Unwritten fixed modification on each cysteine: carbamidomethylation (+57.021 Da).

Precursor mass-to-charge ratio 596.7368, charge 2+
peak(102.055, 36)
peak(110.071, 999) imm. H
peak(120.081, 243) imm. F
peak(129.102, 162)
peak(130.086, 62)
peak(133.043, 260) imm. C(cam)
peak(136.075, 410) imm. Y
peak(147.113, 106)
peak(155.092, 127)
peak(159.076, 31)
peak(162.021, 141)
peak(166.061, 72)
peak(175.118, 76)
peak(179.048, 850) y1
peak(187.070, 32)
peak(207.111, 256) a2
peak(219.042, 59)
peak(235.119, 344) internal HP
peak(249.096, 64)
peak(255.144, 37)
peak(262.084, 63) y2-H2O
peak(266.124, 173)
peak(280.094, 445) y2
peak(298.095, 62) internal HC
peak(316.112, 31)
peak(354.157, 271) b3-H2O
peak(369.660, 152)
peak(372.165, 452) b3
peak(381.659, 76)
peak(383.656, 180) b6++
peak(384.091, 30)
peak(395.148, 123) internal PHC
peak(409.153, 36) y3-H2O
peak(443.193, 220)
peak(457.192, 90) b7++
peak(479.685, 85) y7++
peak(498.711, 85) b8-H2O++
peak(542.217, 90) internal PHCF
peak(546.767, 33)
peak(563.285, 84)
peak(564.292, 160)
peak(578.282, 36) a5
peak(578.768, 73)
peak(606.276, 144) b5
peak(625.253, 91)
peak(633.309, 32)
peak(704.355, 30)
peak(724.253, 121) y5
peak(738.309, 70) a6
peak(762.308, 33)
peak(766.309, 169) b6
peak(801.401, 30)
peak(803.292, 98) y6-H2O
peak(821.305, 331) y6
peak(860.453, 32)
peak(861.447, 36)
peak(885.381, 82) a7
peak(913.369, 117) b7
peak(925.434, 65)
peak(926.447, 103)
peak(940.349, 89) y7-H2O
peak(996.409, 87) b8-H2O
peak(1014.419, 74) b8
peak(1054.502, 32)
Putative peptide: AYHPHCFTC
Probability: 0.99
Other possibilities: n/a
Error: +0.1 ppm; Matched intensity: 73%; Cleavages seen: 7 of 8

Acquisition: The sample originates from Homo sapiens. Recorded for this sample: fraction: 02. Fragmentation was carried out by HCD.